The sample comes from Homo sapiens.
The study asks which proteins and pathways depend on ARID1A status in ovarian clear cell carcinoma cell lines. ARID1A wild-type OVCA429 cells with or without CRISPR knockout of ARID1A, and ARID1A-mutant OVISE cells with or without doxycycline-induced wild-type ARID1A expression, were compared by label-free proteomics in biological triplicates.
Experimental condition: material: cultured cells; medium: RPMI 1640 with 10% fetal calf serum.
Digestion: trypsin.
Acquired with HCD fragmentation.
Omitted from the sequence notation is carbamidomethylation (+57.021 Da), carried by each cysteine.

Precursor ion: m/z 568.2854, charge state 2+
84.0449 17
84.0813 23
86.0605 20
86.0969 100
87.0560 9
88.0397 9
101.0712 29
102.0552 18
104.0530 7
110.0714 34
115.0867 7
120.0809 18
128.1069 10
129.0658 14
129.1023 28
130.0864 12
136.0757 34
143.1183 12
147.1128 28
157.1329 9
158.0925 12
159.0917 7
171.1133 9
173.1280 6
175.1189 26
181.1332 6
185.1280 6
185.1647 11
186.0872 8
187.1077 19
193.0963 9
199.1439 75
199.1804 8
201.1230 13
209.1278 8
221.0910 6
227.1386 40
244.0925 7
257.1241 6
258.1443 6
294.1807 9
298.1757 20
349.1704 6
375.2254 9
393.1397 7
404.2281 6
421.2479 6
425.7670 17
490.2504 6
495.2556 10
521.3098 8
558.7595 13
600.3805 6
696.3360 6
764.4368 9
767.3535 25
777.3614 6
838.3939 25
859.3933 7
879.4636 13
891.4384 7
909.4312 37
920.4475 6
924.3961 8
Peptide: (ac)-ALAAGGYDVEK
Probability: 99%
Other candidates: none close
PTMs: acetylation on the N-terminus | Formula: C50H78N12O18 | Calculated mass: 1134.5557 Da | Error: +0.5 ppm | Matched intensity: 64% | From protein: Histone H1.5 (H1-5, P16401) | Protein positions: 68-78 | Species: Homo sapiens | Stretches of unproven order: A1-L2, G5-Y7, V9-E10
Peak labels: 84.0449 is imm. E-H2O, 84.0813 is imm. K-NH3, 86.0605 is a1, 86.0969 is imm. L/I, 88.0397 is imm. D, 101.0712 is int(AG-CO), 102.0552 is imm. E, 129.0658 is int(AG), 129.1023 is y1-H2O, 130.0864 is y1-NH3, 136.0757 is imm. Y, 147.1128 is y1, 157.1329 is int(LA-CO), 185.1280 is int(LA), 186.0872 is int(AGG), 193.0963 is int(GY-CO), 199.1439 is a2, 209.1278 is b2-H2O, 221.0910 is int(GY), 227.1386 is b2, 257.1241 is int(AAGG), 258.1443 is y2-H2O, 298.1757 is b3, 375.2254 is y3, 393.1397 is int(GGYD), 490.2504 is y4, 767.3535 is y7, 838.3939 is y8, 909.4312 is y9